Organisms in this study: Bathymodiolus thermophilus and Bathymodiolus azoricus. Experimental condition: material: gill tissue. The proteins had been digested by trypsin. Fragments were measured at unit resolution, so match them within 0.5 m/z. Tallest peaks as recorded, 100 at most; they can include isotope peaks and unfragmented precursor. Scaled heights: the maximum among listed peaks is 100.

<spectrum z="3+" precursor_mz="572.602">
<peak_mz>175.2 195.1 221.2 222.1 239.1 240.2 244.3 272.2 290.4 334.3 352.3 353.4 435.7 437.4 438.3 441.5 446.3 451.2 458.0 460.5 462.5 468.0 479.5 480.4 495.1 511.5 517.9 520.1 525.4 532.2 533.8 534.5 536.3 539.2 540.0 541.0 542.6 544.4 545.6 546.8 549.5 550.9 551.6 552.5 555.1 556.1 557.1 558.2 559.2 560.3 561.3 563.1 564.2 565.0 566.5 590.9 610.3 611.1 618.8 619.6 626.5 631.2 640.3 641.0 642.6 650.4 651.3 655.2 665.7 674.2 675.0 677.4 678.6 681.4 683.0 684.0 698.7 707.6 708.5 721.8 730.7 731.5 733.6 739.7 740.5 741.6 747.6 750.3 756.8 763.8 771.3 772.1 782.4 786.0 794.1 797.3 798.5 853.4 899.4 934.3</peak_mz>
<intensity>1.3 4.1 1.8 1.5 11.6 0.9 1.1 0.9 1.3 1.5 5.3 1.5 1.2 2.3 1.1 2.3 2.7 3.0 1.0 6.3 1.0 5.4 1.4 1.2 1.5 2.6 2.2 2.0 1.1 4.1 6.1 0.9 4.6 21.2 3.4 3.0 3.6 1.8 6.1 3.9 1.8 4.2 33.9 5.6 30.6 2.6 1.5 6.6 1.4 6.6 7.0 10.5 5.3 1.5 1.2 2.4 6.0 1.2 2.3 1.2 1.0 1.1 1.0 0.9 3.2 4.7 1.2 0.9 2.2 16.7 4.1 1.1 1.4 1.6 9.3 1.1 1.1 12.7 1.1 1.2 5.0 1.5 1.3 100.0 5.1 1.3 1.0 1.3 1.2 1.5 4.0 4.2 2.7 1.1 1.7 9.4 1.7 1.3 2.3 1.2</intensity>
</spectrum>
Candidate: THLQQSSHFNVM(ox)DR
Assignment confidence: secure
Explained intensity: 50% | Bond coverage: 11 of 13
Ion assignments: 739.7 y12^2 | 555.1 y9^2 | 539.2 y13^3 | 674.2 y11-H2O^2 or y11-NH3^2 | 239.1 b2 | 797.3 y6 | 683.0 y11^2 | 533.8 b9^2 | 468.0 y7^2 | 352.3 b3 | 650.4 y5 | 536.3 y4 | 782.4 b7 | 511.5 y8^2 | 590.9 b10^2 | 437.4 y3 | 618.8 y10^2 | 798.5 y6 iso1 | 353.4 b3 iso1 | 651.3 y5 iso1